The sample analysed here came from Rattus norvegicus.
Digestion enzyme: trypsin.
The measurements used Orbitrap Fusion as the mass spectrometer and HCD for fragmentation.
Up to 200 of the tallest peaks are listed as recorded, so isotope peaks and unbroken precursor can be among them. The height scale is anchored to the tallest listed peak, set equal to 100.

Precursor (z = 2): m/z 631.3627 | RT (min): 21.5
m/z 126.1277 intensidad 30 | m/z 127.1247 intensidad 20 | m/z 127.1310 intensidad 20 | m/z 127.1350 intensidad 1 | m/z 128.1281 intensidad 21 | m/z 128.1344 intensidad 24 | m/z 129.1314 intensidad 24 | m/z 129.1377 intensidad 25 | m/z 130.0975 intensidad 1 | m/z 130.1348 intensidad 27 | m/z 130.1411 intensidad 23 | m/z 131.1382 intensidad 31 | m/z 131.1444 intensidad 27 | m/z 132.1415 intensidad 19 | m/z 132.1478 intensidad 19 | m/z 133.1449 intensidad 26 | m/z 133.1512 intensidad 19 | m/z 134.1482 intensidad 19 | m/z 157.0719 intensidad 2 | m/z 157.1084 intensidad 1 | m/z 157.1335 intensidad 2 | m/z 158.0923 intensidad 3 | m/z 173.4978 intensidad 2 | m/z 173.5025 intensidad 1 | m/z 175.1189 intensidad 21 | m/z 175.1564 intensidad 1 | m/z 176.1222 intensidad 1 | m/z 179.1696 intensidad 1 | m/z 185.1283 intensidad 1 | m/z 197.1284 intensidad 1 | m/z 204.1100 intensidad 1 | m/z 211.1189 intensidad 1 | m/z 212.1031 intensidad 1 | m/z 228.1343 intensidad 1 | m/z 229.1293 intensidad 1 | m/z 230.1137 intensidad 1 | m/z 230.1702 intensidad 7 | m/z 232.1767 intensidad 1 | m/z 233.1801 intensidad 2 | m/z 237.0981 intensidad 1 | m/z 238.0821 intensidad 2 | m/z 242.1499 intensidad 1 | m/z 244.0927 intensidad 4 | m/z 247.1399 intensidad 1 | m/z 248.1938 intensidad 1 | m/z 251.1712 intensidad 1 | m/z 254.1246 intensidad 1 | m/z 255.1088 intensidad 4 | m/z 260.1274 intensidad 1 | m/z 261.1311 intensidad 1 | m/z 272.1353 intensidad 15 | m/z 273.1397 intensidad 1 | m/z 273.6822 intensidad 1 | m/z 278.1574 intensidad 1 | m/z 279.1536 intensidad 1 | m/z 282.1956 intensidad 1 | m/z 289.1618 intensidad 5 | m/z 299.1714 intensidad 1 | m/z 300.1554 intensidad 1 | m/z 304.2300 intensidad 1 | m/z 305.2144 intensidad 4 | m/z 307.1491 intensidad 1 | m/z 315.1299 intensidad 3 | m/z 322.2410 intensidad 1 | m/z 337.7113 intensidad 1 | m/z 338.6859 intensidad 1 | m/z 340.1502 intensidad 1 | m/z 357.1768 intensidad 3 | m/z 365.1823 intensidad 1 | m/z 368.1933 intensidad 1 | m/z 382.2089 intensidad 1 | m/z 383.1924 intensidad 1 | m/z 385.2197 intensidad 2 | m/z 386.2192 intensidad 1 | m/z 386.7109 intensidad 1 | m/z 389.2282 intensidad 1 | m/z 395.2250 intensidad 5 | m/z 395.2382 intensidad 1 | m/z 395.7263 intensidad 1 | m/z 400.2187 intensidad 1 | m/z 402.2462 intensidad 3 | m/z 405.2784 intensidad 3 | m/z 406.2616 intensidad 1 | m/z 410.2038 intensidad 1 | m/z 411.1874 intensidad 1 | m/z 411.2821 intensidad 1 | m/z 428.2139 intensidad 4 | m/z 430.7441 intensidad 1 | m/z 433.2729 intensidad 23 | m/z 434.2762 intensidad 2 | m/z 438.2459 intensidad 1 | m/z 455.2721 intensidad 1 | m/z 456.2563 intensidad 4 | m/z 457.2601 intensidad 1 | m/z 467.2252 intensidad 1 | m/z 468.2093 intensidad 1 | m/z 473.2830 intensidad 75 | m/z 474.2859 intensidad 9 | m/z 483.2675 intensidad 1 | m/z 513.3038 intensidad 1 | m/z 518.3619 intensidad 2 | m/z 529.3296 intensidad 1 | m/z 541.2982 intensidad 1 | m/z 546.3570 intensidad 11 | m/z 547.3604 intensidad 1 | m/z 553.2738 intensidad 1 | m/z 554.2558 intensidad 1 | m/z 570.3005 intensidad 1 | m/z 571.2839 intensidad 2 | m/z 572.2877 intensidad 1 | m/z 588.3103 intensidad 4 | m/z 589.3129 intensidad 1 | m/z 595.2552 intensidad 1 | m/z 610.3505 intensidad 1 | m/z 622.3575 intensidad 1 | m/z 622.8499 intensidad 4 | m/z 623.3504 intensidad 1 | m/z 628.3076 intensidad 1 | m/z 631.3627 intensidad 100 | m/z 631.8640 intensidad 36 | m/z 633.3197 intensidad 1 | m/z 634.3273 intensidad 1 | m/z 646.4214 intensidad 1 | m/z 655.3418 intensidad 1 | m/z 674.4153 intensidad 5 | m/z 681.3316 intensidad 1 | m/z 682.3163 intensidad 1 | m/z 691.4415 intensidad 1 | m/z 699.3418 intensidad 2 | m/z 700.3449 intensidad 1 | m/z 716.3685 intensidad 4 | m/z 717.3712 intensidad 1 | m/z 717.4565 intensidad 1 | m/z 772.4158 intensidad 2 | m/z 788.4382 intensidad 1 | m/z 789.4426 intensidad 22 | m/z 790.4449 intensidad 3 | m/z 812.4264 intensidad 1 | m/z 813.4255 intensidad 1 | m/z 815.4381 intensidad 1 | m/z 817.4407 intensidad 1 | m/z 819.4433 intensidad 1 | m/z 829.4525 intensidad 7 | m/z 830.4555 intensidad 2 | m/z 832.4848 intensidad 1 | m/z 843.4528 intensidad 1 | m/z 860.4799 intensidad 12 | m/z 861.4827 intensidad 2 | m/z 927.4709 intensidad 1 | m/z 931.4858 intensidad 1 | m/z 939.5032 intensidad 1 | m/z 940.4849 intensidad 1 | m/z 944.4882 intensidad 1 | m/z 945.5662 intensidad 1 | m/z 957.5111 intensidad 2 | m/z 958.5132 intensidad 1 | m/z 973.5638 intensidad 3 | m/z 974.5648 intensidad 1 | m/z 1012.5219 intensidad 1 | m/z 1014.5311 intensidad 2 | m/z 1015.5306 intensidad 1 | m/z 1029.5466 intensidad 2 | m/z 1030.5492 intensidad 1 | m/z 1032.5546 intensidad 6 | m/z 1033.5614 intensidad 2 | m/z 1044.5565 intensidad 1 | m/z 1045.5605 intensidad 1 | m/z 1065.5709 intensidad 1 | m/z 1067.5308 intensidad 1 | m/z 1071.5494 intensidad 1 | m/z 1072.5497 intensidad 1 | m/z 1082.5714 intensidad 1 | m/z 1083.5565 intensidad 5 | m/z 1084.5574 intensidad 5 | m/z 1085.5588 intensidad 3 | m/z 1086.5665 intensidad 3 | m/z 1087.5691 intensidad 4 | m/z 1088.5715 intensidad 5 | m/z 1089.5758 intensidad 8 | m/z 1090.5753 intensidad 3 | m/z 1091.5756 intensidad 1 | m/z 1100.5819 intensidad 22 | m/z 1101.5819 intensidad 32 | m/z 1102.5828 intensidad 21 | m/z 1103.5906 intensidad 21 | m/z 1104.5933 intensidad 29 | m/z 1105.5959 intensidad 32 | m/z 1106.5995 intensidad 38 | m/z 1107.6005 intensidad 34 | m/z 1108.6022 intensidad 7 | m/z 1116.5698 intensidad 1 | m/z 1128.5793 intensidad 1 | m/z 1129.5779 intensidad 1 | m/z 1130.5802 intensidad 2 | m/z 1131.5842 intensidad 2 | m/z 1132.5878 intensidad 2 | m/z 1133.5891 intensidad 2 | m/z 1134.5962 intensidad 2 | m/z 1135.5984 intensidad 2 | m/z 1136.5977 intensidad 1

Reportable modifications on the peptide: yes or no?
Yep: a TMTpro tag on the N-terminus.

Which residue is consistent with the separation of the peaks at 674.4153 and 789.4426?
A difference of 115.0273 is observed; it matches aspartate (D), residue mass 115.0269.

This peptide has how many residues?
Residue count: 8.

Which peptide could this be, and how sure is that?
(+304.21)-QIQDAINR [confident, 99%]

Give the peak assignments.
175.1189 [y1], 289.1618 [y2], 402.2462 [y3], 473.2830 [y4], 588.3103 [y5], 716.3685 [y6], 829.4525 [y7], 433.2729 [b1], 546.3570 [b2], 674.4153 [b3], 789.4426 [b4], 860.4799 [b5], 973.5638 [b6], 157.1084 [y1-H2O], 158.0923 [y1-NH3], 272.1353 [y2-NH3], 385.2197 [y3-NH3], 455.2721 [y4-H2O], 456.2563 [y4-NH3], 570.3005 [y5-H2O], 571.2839 [y5-NH3], 699.3418 [y6-NH3], 812.4264 [y7-NH3], 529.3296 [b2-NH3], 772.4158 [b4-NH3], 843.4528 [b5-NH3], 405.2784 [a1], 518.3619 [a2], 646.4214 [a3], 832.4848 [a5], 945.5662 [a6], 622.3575 [p-H2O++], 622.8499 [p-NH3++], 631.3627 [p++], 157.1335 [internal-AI-CO], 185.1283 [internal-AI], 228.1343 [internal-IN], 242.1499 [internal-IQ], 244.0927 [internal-QD], 299.1714 [internal-AIN], 300.1554 [internal-DAI], 315.1299 [internal-QDA], 357.1768 [internal-IQD], 428.2139 [internal-IQDA], 305.2144 [intact tag], 126.1277 [reporter], 127.1247 [reporter], 127.1310 [reporter], 127.1350 [reporter], 128.1281 [reporter], 128.1344 [reporter], 129.1314 [reporter], 129.1377 [reporter], 130.1348 [reporter], 130.1411 [reporter], 131.1382 [reporter], 131.1444 [reporter], 132.1415 [reporter], 132.1478 [reporter], 133.1449 [reporter], 133.1512 [reporter], 134.1482 [reporter], 176.1222 [y1 M+1], 273.1397 [y2-NH3 M+1], 386.2192 [y3-NH3 M+1], 434.2762 [b1 M+1], 457.2601 [y4-NH3 M+1], 474.2859 [y4 M+1], 547.3604 [b2 M+1], 572.2877 [y5-NH3 M+1], 589.3129 [y5 M+1], 623.3504 [p-NH3++ M+1], 631.8640 [p++ M+1], 700.3449 [y6-NH3 M+1], 717.3712 [y6 M+1], 790.4449 [b4 M+1], 813.4255 [y7-NH3 M+1], 830.4555 [y7 M+1], 861.4827 [b5 M+1], 974.5648 [b6 M+1]

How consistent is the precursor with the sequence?
Calculated m/z 631.3628 implies an error of -0.2 ppm.

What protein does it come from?
ATP synthase peripheral stalk subunit b, mitochondrial (Atp5pb, P19511), residues 145 to 152.

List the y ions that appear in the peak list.
y1, y2, y3, y4, y5, y6 and y7.